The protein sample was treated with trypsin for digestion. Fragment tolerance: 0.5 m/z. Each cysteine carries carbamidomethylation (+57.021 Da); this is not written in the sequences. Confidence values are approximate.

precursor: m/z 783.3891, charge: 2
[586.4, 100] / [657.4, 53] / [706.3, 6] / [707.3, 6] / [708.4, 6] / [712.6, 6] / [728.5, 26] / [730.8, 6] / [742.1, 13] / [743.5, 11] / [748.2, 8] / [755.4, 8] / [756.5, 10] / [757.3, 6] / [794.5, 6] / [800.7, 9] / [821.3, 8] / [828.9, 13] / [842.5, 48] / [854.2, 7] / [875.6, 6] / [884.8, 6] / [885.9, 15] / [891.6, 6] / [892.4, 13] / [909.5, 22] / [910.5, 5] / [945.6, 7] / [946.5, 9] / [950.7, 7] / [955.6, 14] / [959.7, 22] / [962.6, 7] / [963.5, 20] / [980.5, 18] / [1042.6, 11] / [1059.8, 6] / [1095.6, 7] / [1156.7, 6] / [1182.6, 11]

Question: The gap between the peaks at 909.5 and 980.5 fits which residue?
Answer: For a gap of 71.0, the match is alanine (A), with residue mass 71.0.

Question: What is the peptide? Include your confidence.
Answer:
1) FDFNSLNAAPNSLR 99%

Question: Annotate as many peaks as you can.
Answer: y5 (586.4), y6 (657.4), b6-H2O (706.3), b6-NH3 (707.3), y7 (728.5), y8 (842.5), b8-H2O (891.6), b8-NH3 (892.4), b8 (909.5), b8 iso1 (910.5), y9 (955.6), b9-H2O (962.6), b9-NH3 (963.5), b9 (980.5), y10 (1042.6), y11 (1156.7)

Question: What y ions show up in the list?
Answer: y5, y6, y7, y8, y9, y10 and y11.

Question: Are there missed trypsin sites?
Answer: It has none.

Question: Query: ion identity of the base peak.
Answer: mz=586.4; ion=y5; description=the last 5 residues (PNSLR), charge 1+

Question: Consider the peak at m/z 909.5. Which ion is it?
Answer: m/z 909.5: b8, the first 8 residues (FDFNSLNA), charge 1+.